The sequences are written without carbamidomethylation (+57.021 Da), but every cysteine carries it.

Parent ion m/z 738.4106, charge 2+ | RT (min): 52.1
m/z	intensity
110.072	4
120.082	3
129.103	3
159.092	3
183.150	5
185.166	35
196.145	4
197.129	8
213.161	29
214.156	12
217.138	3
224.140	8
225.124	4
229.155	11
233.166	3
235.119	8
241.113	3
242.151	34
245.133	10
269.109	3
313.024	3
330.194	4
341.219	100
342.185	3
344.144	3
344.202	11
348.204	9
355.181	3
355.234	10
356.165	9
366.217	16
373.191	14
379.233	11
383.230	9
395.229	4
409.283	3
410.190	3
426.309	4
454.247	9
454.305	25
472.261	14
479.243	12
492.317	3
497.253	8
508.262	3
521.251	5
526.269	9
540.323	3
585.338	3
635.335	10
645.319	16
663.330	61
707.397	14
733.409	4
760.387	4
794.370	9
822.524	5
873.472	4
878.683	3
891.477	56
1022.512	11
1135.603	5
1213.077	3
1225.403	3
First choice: VIQLMPSPIMHPL (prob. 0.99)
Modifications: none
Intensity explained: 73%
Cleavages seen: 8 of 12
Protein match: Transcription factor ETV6 (ETV6, P41212)
Residues: 265-277
Measured neutral mass: 1474.807 Da
Assignments: 110.072 (imm. H), 185.166 (a2), 213.161 (b2), 214.156 (IQ-CO internal), 217.138 (LM-CO internal), 229.155 (y2), 235.119 (HP internal), 241.113 (MH-CO internal), 242.151 (IQ internal), 245.133 (LM internal), 269.109 (MH internal), 341.219 (b3), 342.185 (LMP internal), 348.204 (y3-H2O), 355.234 (IQL internal), 366.217 (y3), 373.191 (QLM internal), 395.229 (PSPI internal), 426.309 (a4), 454.305 (b4), 479.243 (y4-H2O), 497.253 (y4), 526.269 (PSPIM internal), 585.338 (b5), 663.330 (PSPIMH internal), 707.397 (y6), 873.472 (y8-H2O), 891.477 (y8), 1022.512 (y9), 1135.603 (y10)

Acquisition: Source species: Homo sapiens. Fragmentation type: HCD.